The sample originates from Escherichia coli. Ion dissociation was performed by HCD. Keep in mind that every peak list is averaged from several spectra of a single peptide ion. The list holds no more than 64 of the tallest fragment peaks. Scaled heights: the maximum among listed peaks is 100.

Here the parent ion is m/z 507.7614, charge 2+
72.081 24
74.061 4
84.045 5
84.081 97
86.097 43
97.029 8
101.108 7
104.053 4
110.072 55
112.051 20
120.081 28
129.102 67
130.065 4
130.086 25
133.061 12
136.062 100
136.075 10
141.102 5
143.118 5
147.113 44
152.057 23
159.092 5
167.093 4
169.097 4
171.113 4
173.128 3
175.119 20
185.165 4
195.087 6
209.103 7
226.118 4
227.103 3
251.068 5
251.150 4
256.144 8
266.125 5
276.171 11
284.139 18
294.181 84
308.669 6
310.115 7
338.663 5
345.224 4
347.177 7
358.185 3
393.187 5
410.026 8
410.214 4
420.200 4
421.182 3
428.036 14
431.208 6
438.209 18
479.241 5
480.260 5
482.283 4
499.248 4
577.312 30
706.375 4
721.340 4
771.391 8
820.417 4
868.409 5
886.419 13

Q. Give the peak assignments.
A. Imm-K-NH3 (84.08), a1 (101.11), Imm-H (110.07), Imm-F (120.08), y1-H2O (129.10), y1-NH3 (130.09), y1 (147.11), Imm-W (159.09), b2-H2O (226.12), b2-NH3 (227.10), y2-H2O (276.17), y2 (294.18), DGH internal (310.12), a4 (410.21), b4-H2O (420.20), b4-NH3 (421.18), PWF internal (431.21), b4 (438.21), y3 (480.26), precursor-NH3 2+ (499.25), y4 (577.31), b6 (721.34), y6 (771.39), b7 (868.41), y7 (886.42)

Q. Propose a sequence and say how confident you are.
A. KDGHPWFK [almost certain]

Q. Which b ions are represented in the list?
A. b4, b6 and b7.